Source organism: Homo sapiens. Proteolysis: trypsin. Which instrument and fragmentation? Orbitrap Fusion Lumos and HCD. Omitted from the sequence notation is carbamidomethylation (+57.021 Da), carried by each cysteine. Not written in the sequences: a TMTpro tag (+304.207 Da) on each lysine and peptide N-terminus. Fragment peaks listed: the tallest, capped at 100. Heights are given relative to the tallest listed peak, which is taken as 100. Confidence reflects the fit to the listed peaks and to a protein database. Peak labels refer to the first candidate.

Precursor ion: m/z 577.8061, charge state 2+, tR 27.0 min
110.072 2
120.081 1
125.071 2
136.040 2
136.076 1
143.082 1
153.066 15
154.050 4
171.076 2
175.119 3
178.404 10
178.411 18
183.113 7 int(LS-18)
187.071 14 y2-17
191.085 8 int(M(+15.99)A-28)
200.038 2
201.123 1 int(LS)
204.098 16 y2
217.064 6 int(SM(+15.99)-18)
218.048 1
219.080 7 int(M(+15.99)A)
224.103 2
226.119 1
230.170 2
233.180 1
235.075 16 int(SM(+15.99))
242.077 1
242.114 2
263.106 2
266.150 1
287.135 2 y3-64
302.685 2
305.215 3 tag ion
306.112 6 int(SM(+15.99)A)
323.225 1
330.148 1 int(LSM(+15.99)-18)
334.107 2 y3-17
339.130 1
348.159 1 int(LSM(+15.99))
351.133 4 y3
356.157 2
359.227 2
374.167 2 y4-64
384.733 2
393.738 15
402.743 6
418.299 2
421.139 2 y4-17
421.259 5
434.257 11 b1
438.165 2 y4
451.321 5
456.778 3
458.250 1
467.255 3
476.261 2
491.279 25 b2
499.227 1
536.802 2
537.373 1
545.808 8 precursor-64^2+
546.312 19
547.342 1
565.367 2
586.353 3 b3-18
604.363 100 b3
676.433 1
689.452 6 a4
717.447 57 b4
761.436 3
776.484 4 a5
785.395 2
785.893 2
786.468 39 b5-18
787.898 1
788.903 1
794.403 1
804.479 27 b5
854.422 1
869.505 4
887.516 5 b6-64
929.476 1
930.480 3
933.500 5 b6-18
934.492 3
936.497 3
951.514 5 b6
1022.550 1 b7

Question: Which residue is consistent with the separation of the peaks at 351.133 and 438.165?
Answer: The distance between the peaks is 87.032, which fits the residue mass of serine (S), 87.032.

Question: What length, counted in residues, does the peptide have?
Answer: It has 8 residues.

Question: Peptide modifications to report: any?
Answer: Yes, this peptide has oxidation on M6.

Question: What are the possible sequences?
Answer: EGLLSM(+15.99)AN
Est. probability: 99%

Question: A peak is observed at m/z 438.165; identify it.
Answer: The ion y4 accounts for m/z 438.165: the last 4 residues (SMAN), charge 1+.